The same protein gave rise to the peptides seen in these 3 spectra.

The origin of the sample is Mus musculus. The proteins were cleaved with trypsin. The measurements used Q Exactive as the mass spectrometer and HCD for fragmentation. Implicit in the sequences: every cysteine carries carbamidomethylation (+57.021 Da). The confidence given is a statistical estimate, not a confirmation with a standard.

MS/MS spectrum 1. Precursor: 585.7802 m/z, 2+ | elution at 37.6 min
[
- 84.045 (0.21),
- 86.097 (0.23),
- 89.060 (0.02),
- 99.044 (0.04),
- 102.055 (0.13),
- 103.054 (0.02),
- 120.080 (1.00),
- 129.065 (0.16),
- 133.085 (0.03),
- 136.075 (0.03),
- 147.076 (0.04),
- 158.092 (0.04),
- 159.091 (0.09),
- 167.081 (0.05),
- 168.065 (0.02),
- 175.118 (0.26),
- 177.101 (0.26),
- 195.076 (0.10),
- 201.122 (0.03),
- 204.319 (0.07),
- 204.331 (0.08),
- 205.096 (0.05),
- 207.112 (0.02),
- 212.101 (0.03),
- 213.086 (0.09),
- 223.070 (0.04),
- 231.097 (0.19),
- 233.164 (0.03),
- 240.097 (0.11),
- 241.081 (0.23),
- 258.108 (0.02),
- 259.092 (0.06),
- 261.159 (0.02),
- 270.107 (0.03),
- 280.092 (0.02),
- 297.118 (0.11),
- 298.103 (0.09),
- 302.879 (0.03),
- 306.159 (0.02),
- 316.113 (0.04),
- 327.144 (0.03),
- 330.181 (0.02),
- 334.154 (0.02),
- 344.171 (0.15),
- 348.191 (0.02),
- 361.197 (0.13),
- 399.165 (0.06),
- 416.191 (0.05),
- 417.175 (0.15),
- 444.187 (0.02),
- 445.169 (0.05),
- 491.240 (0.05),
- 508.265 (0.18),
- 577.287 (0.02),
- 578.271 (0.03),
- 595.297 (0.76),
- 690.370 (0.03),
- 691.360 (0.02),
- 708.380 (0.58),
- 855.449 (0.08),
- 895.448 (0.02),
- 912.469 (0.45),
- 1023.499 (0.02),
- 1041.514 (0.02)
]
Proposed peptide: EQ[Deamidated]GFLSFWR [0.98]
Ions assigned: imm(E-H2O) (84.045) | imm(L/I) (86.097) | a1 (102.055) | imm(F) (120.080) | y1-NH3 (158.092) | imm(W) (159.091) | y1 (175.118) | internal GF-CO (177.101) | internal LS (201.122) | internal GF (205.096) | a2 (231.097) | internal FL-CO (233.164) | b2-H2O (241.081) | b2 (259.092) | internal FL (261.159) | b3-H2O (298.103) | internal FW-CO (306.159) | b3 (316.113) | internal FLS-H2O (330.181) | internal FW (334.154) | y2-NH3 (344.171) | internal FLS (348.191) | y2 (361.197) | b4-H2O (445.169) | y3-NH3 (491.240) | y3 (508.265) | y4-H2O (577.287) | y4-NH3 (578.271) | y4 (595.297) | y5-H2O (690.370) | y5-NH3 (691.360) | y5 (708.380) | y6 (855.449) | y7-NH3 (895.448) | y7 (912.469) | y8-H2O (1023.499) | y8 (1041.514)

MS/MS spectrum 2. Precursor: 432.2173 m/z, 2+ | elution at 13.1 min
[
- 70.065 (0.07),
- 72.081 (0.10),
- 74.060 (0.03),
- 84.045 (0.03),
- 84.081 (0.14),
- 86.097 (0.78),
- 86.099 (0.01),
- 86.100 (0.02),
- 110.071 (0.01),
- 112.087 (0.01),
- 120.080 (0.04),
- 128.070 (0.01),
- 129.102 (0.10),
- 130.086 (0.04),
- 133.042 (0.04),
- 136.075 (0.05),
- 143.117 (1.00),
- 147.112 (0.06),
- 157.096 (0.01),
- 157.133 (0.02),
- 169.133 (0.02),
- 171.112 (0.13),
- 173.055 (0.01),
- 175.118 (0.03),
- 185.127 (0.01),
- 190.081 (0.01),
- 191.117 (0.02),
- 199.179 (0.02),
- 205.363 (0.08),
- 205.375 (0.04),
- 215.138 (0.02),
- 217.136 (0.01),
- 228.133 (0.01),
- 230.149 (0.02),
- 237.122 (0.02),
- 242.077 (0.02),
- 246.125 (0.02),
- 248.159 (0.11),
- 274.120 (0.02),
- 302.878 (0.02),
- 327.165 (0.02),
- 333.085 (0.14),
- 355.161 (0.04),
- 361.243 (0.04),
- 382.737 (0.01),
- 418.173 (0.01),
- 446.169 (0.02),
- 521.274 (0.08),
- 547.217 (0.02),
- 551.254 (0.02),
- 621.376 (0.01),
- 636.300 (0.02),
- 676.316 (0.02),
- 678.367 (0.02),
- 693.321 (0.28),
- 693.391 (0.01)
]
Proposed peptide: GLGDCLTK [0.99]
Ions assigned: imm(T) (74.060) | imm(K-NH3) (84.081) | imm(L/I) (86.097) | y1-H2O (129.102) | y1-NH3 (130.086) | imm(C(cam)) (133.042) | a2 (143.117) | y1 (147.112) | b2 (171.112) | internal GD (173.055) | internal LT (215.138) | b3 (228.133) | y2-H2O (230.149) | internal CL-CO (246.125) | y2 (248.159) | internal CL (274.120) | internal GDC (333.085) | y3 (361.243) | internal LGDC (446.169) | y4 (521.274) | y5 (636.300) | y6 (693.321)

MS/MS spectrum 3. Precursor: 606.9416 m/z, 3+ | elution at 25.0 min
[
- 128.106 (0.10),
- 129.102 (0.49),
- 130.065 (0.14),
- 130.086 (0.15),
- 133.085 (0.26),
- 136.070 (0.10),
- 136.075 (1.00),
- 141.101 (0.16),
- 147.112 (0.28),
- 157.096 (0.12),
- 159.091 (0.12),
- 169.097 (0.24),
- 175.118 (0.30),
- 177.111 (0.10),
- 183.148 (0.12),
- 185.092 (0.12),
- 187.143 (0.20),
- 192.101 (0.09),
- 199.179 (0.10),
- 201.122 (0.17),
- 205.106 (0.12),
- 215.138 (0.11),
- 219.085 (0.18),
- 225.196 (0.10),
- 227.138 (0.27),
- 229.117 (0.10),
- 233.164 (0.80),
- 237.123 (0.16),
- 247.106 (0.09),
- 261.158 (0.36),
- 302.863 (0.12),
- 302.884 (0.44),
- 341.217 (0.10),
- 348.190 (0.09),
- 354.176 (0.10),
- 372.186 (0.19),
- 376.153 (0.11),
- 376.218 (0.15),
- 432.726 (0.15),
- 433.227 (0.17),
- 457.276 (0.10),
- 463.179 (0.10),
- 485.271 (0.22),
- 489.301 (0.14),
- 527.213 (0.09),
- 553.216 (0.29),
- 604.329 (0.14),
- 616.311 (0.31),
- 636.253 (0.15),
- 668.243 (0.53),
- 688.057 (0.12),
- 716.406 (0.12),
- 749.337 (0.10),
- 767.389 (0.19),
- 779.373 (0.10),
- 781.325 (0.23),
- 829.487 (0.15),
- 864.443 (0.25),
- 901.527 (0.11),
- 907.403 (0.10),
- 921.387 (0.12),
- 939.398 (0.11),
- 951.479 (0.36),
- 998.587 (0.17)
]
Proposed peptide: KGADIMYTGTLDCW[Dioxidation]R [0.90]
Ions assigned: imm(Y) (136.075) | imm(W) (159.091) | b2-NH3 (169.097) | y1 (175.118) | b4-H2O (354.176) | b4 (372.186) | a5 (457.276) | b5 (485.271) | y3 (553.216) | b6 (616.311) | y4 (668.243) | b7 (779.373) | y5 (781.325) | y7-H2O (921.387) | y7 (939.398)

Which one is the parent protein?
ADP/ATP translocase 1 (Slc25a4, P48962).

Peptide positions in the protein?
EQGFLSFWR (64-72), GLGDCLTK (156-163), KGADIMYTGTLDCWR (245-259).

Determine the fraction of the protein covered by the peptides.
They account for 32 of the protein's 298 residues (11%).